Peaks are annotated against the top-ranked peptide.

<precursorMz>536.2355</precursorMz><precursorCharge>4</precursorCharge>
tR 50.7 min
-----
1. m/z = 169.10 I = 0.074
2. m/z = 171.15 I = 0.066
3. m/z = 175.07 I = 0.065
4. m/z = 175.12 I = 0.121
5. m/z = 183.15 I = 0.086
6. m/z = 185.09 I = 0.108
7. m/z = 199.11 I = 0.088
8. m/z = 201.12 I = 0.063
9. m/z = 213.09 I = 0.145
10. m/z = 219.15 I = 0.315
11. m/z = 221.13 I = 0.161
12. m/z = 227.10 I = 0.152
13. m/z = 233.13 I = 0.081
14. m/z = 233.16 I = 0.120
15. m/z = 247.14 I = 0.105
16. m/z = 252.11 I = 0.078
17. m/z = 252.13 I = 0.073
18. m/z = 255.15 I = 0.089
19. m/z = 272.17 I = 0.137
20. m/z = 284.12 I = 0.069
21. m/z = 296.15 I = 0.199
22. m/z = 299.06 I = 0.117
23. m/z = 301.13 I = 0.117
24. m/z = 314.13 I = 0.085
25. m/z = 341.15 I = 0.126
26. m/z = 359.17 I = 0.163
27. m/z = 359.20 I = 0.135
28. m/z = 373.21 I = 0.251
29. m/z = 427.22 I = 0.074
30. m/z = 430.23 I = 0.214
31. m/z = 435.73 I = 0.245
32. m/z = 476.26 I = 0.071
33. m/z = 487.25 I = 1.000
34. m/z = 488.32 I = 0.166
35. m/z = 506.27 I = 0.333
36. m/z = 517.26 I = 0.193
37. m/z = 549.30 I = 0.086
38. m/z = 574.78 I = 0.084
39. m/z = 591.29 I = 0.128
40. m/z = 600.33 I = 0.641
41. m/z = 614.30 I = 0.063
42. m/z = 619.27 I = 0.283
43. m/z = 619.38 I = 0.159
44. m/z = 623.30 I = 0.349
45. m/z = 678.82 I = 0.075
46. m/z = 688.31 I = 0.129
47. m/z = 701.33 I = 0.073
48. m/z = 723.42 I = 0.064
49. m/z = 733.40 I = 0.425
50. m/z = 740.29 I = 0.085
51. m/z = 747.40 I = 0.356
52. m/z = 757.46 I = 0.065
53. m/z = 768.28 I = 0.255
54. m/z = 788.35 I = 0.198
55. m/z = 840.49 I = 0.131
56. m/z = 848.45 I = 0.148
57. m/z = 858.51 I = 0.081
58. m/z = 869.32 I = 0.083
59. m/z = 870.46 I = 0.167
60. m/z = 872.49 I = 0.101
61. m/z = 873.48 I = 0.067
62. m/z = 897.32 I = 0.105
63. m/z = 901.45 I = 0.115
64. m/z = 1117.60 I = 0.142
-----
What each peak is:
- 175.12: y1+ +R
- 272.17: y2+ +P
- 359.20: y3+ +S
- 506.27: y4+ +F
- 733.40: y6+ +NL
- 870.46: y7+ +H
- 435.73: y7++
- 517.26: y8++ +Y
- 574.78: y9++ +D
- 623.30: y10++ +P
- 359.17: b3+ +DSR
- 768.28: b6+ +PYC[Methylthio]
- 897.32: b7+ +E
- 255.15: y2-NH3+
- 427.22: y7-NH3++
- 614.30: y10-H2O++
- 678.82: y11-H2O++
- 175.07: a2+
- 869.32: a7+
Sequences that fit:
#1 DSRPYC[Methylthio]EPDYHNLFSPR, 99%
Mods: methylthio (MMTS) blocking on C6
Chemical formula: C93H132N26O29S2
Order taken from the database: D1-R3, P4-C6, N12-L13

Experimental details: The specimen is from Diaphorina citri. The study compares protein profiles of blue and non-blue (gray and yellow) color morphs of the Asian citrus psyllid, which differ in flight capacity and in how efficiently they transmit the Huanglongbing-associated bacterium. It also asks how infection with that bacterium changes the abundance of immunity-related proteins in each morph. Digestion was done with trypsin. Source instrument: Q Exactive.